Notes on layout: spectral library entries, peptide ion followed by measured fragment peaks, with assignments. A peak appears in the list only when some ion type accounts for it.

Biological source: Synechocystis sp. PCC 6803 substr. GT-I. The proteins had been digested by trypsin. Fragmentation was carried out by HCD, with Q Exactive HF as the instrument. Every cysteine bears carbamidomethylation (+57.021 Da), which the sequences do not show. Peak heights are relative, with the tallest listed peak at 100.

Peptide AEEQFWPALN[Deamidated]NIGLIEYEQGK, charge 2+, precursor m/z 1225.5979
173.092 2 a2
201.087 9 b2
204.134 3 y2
240.098 6 int. EQ-H2O
241.082 3 int. EE-H2O
258.109 12 int. EQ
259.093 3 int. EE
276.134 4 int. QF
315.166 3 y3-NH3
330.128 7 b3
332.193 5 y3
334.155 5 int. FW
387.166 6 int. EQF-H2O
405.178 4 int. EQF
458.187 11 b4
461.236 6 y4
462.211 3 int. QFW
511.250 3 int. PALN[Deamidated]N
577.262 7 a5
587.246 4 b5-H2O
588.229 3 b5-NH3
605.256 22 b5
624.293 9 y5
753.341 14 y6
763.342 7 a6
773.325 5 b6-H2O
774.312 4 b6-NH3
791.336 20 b6
830.435 7 y15++
866.425 9 y7
923.472 7 y16++
979.511 3 y8
1036.532 20 y9
1149.619 9 y10
1263.659 24 y11
1378.686 30 y12
1491.769 11 y13
1562.809 6 y14
1641.851 6 y15-H2O
1642.842 10 y15-NH3
1659.860 100 y15
1828.915 3 y16-NH3
1845.940 12 y16
1993.011 3 y17
Conf.: probable, 95%

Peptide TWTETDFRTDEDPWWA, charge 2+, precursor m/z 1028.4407
159.092 100 imm(W)
213.086 6 int. DP
256.145 16 int. PW-CO
260.140 27 a2
276.135 37 y2
284.139 36 int. PW
288.135 32 b2
371.172 5 b3-H2O
389.182 11 b3
470.220 5 int. PWW
559.267 5 y4
1253.545 13 b10
1322.577 5 y10
1382.587 12 b11
1383.589 12 b11 M+1
1479.593 6 b12-H2O
1497.615 81 b12
1538.656 5 y12
1539.648 6 y12 M+1
1594.659 7 b13
1768.735 16 y14
1780.750 50 b14
Conf.: secure, 99%

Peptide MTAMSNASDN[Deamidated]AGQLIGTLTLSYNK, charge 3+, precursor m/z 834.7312
186.087 16 int. NA
187.144 8 int. TL-CO
197.129 10 int. TL-H2O
215.085 7 b2-H2O
215.139 10 int. TL
233.095 7 b2
261.156 12 y2
286.122 12 b3-H2O
299.171 6 int. GQL
304.133 15 b3
424.220 12 y3
511.252 27 y4
624.335 16 y5
707.284 12 b7
725.383 28 y6
838.466 14 y7
909.344 9 b9
939.517 16 y8
978.524 14 y9-H2O
996.536 100 y9
1091.609 8 y10-H2O
1092.586 9 y10-NH3
1095.406 11 b11
1109.621 44 y10
1222.704 15 y11
1280.489 17 b13
1393.573 8 b14
Conf.: probable, 95%